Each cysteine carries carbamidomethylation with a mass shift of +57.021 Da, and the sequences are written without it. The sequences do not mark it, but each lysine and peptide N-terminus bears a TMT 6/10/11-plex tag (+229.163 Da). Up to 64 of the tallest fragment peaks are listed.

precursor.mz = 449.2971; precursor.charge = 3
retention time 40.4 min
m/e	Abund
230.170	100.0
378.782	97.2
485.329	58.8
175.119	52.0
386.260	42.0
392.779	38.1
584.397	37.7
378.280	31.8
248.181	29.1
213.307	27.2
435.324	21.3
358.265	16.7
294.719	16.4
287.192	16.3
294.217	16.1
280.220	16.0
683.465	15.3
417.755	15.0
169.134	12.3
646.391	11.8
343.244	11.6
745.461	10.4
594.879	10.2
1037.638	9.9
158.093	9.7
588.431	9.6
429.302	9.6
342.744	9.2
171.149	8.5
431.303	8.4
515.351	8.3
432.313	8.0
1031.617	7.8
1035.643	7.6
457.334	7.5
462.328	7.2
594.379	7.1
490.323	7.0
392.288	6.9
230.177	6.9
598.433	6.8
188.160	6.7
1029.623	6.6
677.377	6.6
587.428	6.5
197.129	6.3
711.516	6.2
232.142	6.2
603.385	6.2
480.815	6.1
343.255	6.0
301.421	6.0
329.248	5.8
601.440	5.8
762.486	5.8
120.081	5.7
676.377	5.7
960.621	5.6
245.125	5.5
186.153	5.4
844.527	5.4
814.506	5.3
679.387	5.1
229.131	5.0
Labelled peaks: 175.119: y1 +R, 762.486: y4 +VMK, 960.621: y6 +VV, 480.815: y6^2, 287.192: b1 +G, 386.260: b2 +V, 485.329: b3 +V, 584.397: b4 +V, 683.465: b5 +V, 814.506: b6 +M, 158.093: y1-NH3, 515.351: y2-NH3, 646.391: y3-NH3, 745.461: y4-NH3, 844.527: y5-NH3, 358.265: a2, 457.334: a3, 230.170: tag ion
Rank 1: GVVVVMKR - high, 99%
Mods: only the fixed ones
Chemical formula: C55[13C]8H114N14[15N]2O13S
Theoretical neutral mass: 1344.8681 Da
Bonds covered: 7 of 7
From protein: Large ribosomal subunit protein eL28 (Rpl28, P41105)
Residues: 59-66
Order not shown by the fragments: none

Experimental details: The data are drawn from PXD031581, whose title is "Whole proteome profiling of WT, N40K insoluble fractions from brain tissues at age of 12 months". The sample comes from Mus musculus. Experimental condition: run type: fraction series; material: hippocampus; time: 12 months of age; extract: RIPA-insoluble fraction (8 M urea, 2% SDS); tmt mix: wild type and N40K transgenic; fraction: 35. The enzyme used for digestion was trypsin. Data were collected with HCD fragmentation on Q Exactive HF.